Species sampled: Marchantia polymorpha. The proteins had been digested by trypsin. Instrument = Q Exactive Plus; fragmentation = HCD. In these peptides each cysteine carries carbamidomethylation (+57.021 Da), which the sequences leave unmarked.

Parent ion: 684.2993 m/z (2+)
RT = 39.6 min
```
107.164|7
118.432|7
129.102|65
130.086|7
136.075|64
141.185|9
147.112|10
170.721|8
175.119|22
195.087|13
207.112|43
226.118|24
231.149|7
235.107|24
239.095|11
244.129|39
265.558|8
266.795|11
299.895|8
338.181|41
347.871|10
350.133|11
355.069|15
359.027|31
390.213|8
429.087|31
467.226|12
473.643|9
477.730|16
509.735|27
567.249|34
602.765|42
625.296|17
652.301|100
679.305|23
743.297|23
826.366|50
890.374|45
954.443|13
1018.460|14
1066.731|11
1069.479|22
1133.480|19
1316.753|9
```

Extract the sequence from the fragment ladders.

The precursor sits at m/z 684.2993 with charge 2+, so the neutral mass is 1366.584 Da.

y ladder, starting at 19.018 for water plus a proton, read from the C-terminus:
y1 175.119: +156.101 = R
y2 338.181: +163.062 = Y
y3 467.226: +129.045 = E
y5 743.297: +276.071 = maybe E + M(+15.99); order not shown
y6 890.374: +147.077 = F
y7 1018.460: +128.086 = K
y8 1133.480: +115.020 = D
Gap from the last y ion to MH+: 234.11 = maybe A + Y, or F + S, or H + P; order not shown

b ladder, read from the N-terminal end, beginning with a proton (1.007):
b2 235.107: +234.100 = maybe A + Y, or F + S, or H + P; order not shown
b3 350.133: +115.026 = D
b5 625.296: +275.163 = maybe F + K; order not shown

Combined: (234.100 Da)DKF(276.071 Da)EYR. These steps give only the mass of each gap.

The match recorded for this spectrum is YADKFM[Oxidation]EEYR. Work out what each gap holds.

Gap 234.100 -> YA (234.100)
Gap 276.071 -> M[Oxidation]E (276.078)
Calculated mass 1366.586 Da; observed 1366.584 Da.

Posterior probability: 99%
Peak assignments: 175.119 -> y1 | 338.181 -> y2 | 467.226 -> y3 | 743.297 -> y5 | 890.374 -> y6 | 1018.460 -> y7 | 509.735 -> y7^2+ | 1133.480 -> y8 | 567.249 -> y8^2+ | 602.765 -> y9^2+ | 235.107 -> b2 | 350.133 -> b3 | 625.296 -> b5 | 679.305 -> y5-CH4SO | 826.366 -> y6-CH4SO | 207.112 -> a2 | 652.301 -> precursor-CH4SO^2+ | 244.129 -> int. DK | 136.075 -> immonium Y